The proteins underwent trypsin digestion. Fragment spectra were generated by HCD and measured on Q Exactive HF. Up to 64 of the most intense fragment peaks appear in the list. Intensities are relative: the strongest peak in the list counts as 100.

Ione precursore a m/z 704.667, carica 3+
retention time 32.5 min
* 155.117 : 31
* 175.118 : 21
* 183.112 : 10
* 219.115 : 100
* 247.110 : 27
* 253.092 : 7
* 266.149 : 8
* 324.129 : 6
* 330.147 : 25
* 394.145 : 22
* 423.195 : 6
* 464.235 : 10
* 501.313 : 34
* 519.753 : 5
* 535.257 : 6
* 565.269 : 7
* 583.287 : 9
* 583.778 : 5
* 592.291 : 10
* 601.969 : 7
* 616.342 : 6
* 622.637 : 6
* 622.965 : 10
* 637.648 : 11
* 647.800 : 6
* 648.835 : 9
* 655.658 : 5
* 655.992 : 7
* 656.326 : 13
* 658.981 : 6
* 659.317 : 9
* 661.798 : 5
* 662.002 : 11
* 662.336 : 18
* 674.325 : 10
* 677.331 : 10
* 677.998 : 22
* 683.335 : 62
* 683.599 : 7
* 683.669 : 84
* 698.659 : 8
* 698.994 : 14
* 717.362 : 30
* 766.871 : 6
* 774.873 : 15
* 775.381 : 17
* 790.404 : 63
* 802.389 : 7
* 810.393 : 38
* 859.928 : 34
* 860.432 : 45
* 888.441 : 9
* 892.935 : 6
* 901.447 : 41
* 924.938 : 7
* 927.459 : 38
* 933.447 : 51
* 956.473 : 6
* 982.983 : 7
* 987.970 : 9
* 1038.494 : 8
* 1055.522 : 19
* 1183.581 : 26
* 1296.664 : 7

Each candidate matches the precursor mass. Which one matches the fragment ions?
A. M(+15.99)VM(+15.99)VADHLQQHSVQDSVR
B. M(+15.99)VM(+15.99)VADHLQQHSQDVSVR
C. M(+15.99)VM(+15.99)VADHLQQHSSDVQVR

Option C, M(+15.99)VM(+15.99)VADHLQQHSSDVQVR. Number of matched b and y ions: 18 for A, 18 for B and 20 for C.

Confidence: near certain
Peak annotations:
* 175.118 = y1
* 183.112 = b2-CH4SO
* 219.115 = a2
* 247.110 = b2
* 253.092 = int. DH
* 324.129 = int. ADH
* 330.147 = b3-CH4SO
* 394.145 = b3
* 423.195 = int. VADH
* 464.235 = y8^2+
* 501.313 = y4
* 519.753 = y9-NH3^2+
* 583.287 = y10-H2O^2+
* 583.778 = y10-NH3^2+
* 592.291 = y10^2+
* 616.342 = y5
* 622.637 = y16^3+
* 622.965 = y16^3+ M+1
* 648.835 = y11^2+
* 655.658 = y17^3+
* 655.992 = y17^3+ M+1
* 656.326 = y17^3+ M+2
* 661.798 = b11^2+
* 683.335 = p-CH4SO^3+
* 683.669 = p-CH4SO^3+ M+1
* 698.659 = p-H2O^3+
* 698.994 = p-NH3^3+
* 717.362 = y12^2+
* 774.873 = y13^2+
* 775.381 = y13^2+ M+1
* 790.404 = y7
* 810.393 = y14^2+
* 859.928 = y15^2+
* 860.432 = y15^2+ M+1
* 901.447 = y16-CH4SO^2+
* 924.938 = y16-NH3^2+
* 927.459 = y8
* 933.447 = y16^2+
* 982.983 = y17^2+
* 1038.494 = y9-NH3
* 1055.522 = y9
* 1183.581 = y10
* 1296.664 = y11